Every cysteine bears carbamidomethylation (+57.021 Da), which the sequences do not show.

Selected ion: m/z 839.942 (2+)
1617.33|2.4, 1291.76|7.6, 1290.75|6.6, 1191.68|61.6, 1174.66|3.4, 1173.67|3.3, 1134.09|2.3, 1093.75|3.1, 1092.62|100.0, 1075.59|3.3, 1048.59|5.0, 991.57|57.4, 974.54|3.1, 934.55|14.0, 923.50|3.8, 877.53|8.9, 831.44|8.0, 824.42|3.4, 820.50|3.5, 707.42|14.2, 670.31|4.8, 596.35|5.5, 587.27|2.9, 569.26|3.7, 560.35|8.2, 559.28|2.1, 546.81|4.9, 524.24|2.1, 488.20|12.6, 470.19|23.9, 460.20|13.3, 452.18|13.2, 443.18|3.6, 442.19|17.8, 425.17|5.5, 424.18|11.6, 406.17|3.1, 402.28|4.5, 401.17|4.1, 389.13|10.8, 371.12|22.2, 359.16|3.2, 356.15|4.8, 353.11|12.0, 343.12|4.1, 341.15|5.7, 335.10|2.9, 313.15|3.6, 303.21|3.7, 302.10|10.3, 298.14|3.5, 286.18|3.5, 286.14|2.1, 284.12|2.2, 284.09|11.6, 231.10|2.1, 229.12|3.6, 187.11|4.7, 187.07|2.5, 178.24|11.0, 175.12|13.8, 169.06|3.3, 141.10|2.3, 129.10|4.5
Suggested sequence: EGDSVVTGGGIFGTVKR
Probability correct: 0.99
Modified residues: none
Theoretical neutral mass: 1677.8686 Da
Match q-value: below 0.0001
Precursor neutral mass: 1677.869 Da
Residues whose order the peaks leave open: E1-G2, G13-T14
Fragment annotation: 1092.62: y11; 1191.68: y12; 991.57: y10; 470.19: b5-18; 371.12: b4-18; 707.42: y6; 934.55: y9; 175.12: y1; 460.20: a5; 488.20: b5; 284.09: b3-18; 389.13: b4; 302.10: b3; 877.53: y8; 560.35: y5; 1291.76: y13+i; 1290.75: y13; 596.35: y12(2+); 546.81: y11(2+); 670.31: b7-18; 187.11: SV internal; 402.28: y3; 569.26: b6-18; 303.21: y2; 820.50: y7; 286.18: SVV internal; 1174.66: y12-17; 1075.59: y11-17; 1173.67: y12-18; 169.06: b2-18; 359.16: GDSV internal; 974.54: y10-17; 587.27: b6; 187.07: b2

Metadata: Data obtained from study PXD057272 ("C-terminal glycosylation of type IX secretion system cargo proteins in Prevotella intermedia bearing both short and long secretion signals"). The material is from Prevotella intermedia ATCC 25611 = DSM 20706. Experimental condition: strain: ATCC 25611; medium: brain-heart infusion and tryptic soy broth with hemin, vitamin K and cysteine; time: 24 h growth. Peptides were generated by digestion with trypsin. For these measurements the instrument was Orbitrap Fusion Lumos.